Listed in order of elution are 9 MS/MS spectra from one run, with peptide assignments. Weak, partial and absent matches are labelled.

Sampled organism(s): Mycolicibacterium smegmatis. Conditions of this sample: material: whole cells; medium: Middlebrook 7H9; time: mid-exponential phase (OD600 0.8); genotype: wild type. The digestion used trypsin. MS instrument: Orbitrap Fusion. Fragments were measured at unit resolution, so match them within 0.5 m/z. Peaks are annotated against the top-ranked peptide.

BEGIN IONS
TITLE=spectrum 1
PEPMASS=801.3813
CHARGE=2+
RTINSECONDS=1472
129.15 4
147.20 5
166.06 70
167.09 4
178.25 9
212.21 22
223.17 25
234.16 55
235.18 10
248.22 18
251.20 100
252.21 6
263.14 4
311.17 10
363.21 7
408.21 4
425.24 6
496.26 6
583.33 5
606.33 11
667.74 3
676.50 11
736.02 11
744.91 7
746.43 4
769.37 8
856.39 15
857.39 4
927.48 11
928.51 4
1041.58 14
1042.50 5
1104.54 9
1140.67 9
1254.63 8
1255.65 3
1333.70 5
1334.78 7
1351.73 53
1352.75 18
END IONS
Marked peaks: 129.15 [y1-H2O], 147.20 [y1], 223.17 [a2], 234.16 [b2-NH3], 248.22 [y2], 251.20 [b2], 363.21 [y3], 606.33 [y5], 676.50 [y12(2+)], 736.02 [y13-H2O(2+)], 744.91 [y13(2+)], 746.43 [b7], 769.37 [y6], 856.39 [y7], 857.39 [y7 isotope], 927.48 [y8], 928.51 [y8 isotope], 1041.58 [y9], 1042.50 [y9 isotope], 1140.67 [y10], 1254.63 [y11], 1255.65 [y11 isotope], 1333.70 [y12-H2O], 1334.78 [y12-NH3], 1351.73 [y12], 1352.75 [y12 isotope]
Top candidate: IHPNVNASYNEDTK - 99%
Precursor mass error: -0.1 ppm | Matched intensity: 71% | Protein's organism: Mycolicibacterium smegmatis | Neutral mass: 1600.748 Da | Order taken from the database: N10-E11

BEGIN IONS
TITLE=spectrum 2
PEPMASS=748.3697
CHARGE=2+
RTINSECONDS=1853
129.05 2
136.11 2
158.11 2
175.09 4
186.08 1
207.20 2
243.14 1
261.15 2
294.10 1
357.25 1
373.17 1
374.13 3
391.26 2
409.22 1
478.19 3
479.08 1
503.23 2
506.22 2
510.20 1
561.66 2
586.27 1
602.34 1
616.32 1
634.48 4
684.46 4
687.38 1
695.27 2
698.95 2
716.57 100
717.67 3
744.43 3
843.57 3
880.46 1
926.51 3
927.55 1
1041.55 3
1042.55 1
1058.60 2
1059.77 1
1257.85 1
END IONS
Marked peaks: 136.11 [Imm-Y], 175.09 [y1], 207.20 [a2], 373.17 [b3-H2O], 391.26 [b3], 478.19 [a4], 503.23 [y4], 506.22 [b4], 616.32 [y5], 744.43 [y7], 843.57 [y8]
Top candidate: AYRDM[Oxidation]VGALEQAR - 90%
Precursor mass error: -0.0 ppm | Matched intensity: 15% | Protein's organism: Mycolicibacterium smegmatis | Neutral mass: 1494.725 Da | Order taken from the database: A1-R3, G7-A8, E10-A12

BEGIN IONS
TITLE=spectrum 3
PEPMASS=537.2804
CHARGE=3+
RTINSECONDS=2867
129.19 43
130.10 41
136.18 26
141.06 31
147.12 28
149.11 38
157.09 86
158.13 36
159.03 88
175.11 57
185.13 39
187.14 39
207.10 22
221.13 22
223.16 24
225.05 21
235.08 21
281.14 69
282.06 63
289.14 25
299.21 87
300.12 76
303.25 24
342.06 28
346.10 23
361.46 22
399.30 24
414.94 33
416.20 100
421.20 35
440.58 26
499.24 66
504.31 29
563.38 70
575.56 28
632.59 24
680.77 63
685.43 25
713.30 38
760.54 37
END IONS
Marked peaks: 157.09 [y1-H2O], 159.03 [Imm-W], 175.11 [y1], 303.25 [y2], 399.30 [y3-NH3], 416.20 [y3], 421.20 [b4], 563.38 [y4], 575.56 [b6], 632.59 [b7], 760.54 [b9]
Top candidate: LGIHPGGGATWM[Oxidation]LQR - 99%
Precursor mass error: -0.1 ppm | Matched intensity: 34% | Protein's organism: Mycolicibacterium smegmatis | Neutral mass: 1608.819 Da | Order taken from the database: L1-H4, P5-G6, G8-A9, T10-W11

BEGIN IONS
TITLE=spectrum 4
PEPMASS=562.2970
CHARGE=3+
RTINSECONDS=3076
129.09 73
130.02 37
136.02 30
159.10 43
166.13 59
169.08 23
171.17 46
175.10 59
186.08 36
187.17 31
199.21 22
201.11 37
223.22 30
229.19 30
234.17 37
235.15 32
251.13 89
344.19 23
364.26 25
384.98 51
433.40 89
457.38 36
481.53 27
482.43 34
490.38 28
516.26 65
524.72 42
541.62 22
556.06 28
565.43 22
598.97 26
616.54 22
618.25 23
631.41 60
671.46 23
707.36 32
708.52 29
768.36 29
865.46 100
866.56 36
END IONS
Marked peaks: 175.10 [y1], 223.22 [a2 or y4(2+)], 251.13 [b2], 364.26 [b3], 384.98 [y7(2+)], 433.40 [y8(2+)], 516.26 [y5], 524.72 [y14(3+)], 631.41 [y6], 707.36 [b6], 768.36 [y7], 865.46 [y8], 866.56 [y8 isotope]
Top candidate: IHLDIDLPHDAAQAR - 99%
Precursor mass error: -0.1 ppm | Matched intensity: 45% | Protein's organism: Mycolicibacterium smegmatis | Neutral mass: 1683.869 Da | Order taken from the database: D4-D6, A11-A14

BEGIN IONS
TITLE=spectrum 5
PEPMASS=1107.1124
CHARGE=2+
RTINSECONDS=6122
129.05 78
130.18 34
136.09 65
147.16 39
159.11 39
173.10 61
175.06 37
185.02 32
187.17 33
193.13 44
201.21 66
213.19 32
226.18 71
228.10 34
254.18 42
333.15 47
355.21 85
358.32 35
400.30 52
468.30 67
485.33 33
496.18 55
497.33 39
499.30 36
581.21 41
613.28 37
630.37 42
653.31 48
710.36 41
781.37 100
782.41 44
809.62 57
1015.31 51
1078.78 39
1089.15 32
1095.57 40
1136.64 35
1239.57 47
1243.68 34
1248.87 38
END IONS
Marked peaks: 129.05 [y1-H2O], 147.16 [y1], 185.02 [b2], 254.18 [a3], 781.37 [y15(2+)], 1015.31 [y19(2+)], 1078.78 [y10 or b10], 1248.87 [y12]
Top candidate: LAPQELLAELGPHVEVIDAAK - 90%
Precursor mass error: -0.0 ppm | Matched intensity: 22% | Protein's organism: Mycolicibacterium smegmatis | Neutral mass: 2212.210 Da | Order taken from the database: L1-A2, P3-L6, L7-E9, L10-A20

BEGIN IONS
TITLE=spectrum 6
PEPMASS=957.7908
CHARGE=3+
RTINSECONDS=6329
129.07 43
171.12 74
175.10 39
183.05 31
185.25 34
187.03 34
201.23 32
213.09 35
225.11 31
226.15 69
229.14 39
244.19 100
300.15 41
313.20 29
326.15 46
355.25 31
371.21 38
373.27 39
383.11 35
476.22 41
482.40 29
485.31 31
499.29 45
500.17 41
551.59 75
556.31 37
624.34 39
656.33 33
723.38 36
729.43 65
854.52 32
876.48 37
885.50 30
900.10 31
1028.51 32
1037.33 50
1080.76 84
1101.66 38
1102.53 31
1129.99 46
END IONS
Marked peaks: 129.07 [y1-H2O], 476.22 [y4], 482.40 [a4], 729.43 [y7], 876.48 [y8], 1101.66 [y11], 1102.53 [y11 isotope]
Top candidate: FC[Carbamidomethyl]DSYNLPLVFVVDTPGAM[Oxidation]PGVAEEK - 60%
Neutral mass: 2870.351 Da

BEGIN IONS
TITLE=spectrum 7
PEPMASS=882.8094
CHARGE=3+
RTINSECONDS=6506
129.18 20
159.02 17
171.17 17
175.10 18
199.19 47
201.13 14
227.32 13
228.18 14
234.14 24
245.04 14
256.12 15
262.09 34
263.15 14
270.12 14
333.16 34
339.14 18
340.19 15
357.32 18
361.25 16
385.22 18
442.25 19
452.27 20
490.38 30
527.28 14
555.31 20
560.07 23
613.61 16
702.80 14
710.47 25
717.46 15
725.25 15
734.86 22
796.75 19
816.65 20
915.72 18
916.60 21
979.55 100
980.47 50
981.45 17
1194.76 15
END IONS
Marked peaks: 175.10 [y1], 234.14 [a2], 262.09 [y2 or b2], 333.16 [b3], 490.38 [y9(2+)], 710.47 [y6], 717.46 [b7], 725.25 [y14(2+)], 979.55 [y9], 980.47 [y9 isotope]
Top candidate: NFAVGDLVVVALPGTTLPGDFTISSR - 90%
Precursor mass error: -0.0 ppm | Matched intensity: 39% | Protein's organism: Mycolicibacterium smegmatis | Neutral mass: 2645.406 Da | Order taken from the database: N1-A3, V4-L7, V8-L12, P13-L17, P18-D20, F21-S25

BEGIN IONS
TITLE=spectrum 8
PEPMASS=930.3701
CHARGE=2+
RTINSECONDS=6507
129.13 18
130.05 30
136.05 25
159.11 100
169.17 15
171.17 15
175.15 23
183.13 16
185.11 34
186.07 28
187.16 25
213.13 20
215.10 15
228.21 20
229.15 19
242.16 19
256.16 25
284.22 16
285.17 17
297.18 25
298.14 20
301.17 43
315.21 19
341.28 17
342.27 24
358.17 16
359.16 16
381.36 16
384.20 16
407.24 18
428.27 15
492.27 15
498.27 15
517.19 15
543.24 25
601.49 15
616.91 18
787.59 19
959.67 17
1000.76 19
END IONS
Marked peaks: 136.05 [Imm-Y], 159.11 [Imm-W], 297.18 [y2], 301.17 [b3], 407.24 [y3-H2O]
Top candidate: GGWYDQPDGASDWQMF - 60%
Neutral mass: 1858.726 Da

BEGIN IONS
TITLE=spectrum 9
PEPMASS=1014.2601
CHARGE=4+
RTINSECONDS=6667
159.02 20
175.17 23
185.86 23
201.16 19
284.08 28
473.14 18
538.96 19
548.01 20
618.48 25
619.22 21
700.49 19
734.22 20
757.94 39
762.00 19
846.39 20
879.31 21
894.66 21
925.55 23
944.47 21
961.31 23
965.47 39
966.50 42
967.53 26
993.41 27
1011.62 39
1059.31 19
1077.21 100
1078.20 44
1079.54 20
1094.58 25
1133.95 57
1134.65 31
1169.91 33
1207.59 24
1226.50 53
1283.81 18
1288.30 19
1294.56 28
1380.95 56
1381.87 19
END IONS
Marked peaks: 175.17 [y1], 548.01 [b9(2+)], 846.39 [b7], 925.55 [y15(2+)], 961.31 [y16(2+)], 965.47 [a8], 993.41 [b8], 1011.62 [y17(2+)], 1077.21 [y18(2+)], 1133.95 [y19(2+)], 1207.59 [b10], 1226.50 [y21(2+)], 1294.56 [b11], 1380.95 [y24(2+)]
Top candidate: NREDEDSFTISPVINAIMTASTITELTQQFEQLRR - 90%
Precursor mass error: -0.0 ppm | Matched intensity: 46% | Protein's organism: Mycolicibacterium smegmatis | Neutral mass: 4053.011 Da | Order taken from the database: N1-S7, P12-I14, N15-A16, S21-R34